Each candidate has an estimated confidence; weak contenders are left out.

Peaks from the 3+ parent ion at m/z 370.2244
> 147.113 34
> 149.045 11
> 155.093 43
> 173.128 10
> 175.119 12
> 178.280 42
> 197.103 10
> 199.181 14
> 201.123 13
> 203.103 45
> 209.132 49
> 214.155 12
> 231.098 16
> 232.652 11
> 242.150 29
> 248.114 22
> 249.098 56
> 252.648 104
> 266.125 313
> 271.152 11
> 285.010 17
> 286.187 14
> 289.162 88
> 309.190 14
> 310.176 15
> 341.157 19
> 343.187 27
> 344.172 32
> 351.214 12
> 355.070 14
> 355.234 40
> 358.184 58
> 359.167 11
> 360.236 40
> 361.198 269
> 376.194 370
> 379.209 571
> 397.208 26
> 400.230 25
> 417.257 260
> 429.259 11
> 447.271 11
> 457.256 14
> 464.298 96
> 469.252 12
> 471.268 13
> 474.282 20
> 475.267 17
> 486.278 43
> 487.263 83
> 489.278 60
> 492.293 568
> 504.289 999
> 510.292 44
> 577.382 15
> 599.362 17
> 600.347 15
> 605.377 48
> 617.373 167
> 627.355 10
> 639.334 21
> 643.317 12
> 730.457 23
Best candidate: HQLLISGGRK, probability 99%
Modifications: none
Elemental formula: C48H85N17O13
Monoisotopic mass: 1107.6513 Da
Error: +0.1 ppm
Matched intensity: 80%
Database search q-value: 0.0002
Observed mass: 1107.651 Da
Ion assignments: 147.113: y1 | 173.128: internal-IS-CO | 201.123: internal-IS | 209.132: y4 2+ | 214.155: internal-QL-CO | 242.150: internal-QL | 248.114: b2-H2O | 249.098: b2-NH3 | 252.648: y5 2+ | 266.125: b2 | 271.152: internal-GGR | 286.187: y2-NH3 | 309.190: y6 2+ | 351.214: a3 | 355.234: internal-QLL | 358.184: internal-SGGR | 360.236: y3 | 361.198: b3-H2O | 379.209: b3 | 400.230: y4-NH3 | 417.257: y4 | 464.298: a4 | 474.282: b4-H2O | 475.267: b4-NH3 | 486.278: y5-H2O | 487.263: y5-NH3 | 492.293: b4 | 504.289: y5 | 577.382: a5 | 599.362: y6-H2O | 600.347: y6-NH3 | 605.377: b5 | 617.373: y6 | 730.457: y7

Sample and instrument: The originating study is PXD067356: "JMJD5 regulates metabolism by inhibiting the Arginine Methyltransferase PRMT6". Organisms in this study: Homo sapiens and Mus musculus. The sample: genotype: JMJD5 wild type. The digest was prepared with trypsin. Spectra were acquired by HCD fragmentation; the instrument was Orbitrap Fusion Lumos.